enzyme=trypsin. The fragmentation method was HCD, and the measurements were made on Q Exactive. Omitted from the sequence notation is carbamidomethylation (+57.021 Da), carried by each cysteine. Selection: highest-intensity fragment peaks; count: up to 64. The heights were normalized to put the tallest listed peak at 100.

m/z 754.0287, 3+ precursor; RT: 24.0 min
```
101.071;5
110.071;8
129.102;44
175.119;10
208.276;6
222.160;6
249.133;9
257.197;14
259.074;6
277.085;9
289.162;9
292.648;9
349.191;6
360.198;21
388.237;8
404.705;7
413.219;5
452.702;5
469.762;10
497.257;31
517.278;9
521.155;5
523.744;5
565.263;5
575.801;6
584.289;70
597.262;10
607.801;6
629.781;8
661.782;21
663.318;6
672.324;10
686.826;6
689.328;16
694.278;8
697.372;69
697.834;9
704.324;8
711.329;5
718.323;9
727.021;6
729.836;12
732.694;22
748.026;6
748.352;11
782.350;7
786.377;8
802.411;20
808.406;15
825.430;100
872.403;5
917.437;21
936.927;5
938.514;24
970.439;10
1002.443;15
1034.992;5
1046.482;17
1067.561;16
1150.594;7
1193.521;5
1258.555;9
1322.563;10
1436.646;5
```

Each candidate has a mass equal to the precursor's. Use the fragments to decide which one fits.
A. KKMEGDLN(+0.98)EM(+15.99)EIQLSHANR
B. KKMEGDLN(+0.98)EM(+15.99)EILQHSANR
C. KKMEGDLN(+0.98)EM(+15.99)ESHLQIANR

A, peptide KKMEGDLN(+0.98)EM(+15.99)EIQLSHANR.

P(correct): 99%
Assignments: y1 175.119, y2 289.162, y3 360.198, y4 497.257, y4++ 249.133, y5 584.289, y5++ 292.648, y6 697.372, y6++ 349.191, y7 825.430, y7++ 413.219, y8 938.514, y8++ 469.762, y9 1067.561, y10++ 607.801, y11++ 672.324, y12++ 729.836, y13++ 786.377, y15++ 872.403, y16++ 936.927, y17++ 1002.443, y18+++ 711.329, b2 257.197, b2++ 129.102, b3 388.237, b4 517.278, b6 689.328, b7 802.411, b8 917.437, b9 1046.482, b9++ 523.744, b10 1193.521, b10++ 597.262, b11 1322.563, b11++ 661.782, b12++ 718.323, b13++ 782.350, y7-NH3 808.406, y7-NH3++ 404.705, y10-CH4SO 1150.594, y10-CH4SO++ 575.801, y11-H2O++ 663.318, y12-CH4SO++ 697.834, y17-CH4SO++ 970.439, b11-CH4SO 1258.555, p-CH4SO+++ 732.694, p-H2O+++ 748.026, p-NH3+++ 748.352, internal-EM(+15.99)-H2O 259.074, internal-EM(+15.99) 277.085, internal-N(+0.98)EM(+15.99)E 521.155, imm. Q 101.071, imm. H 110.071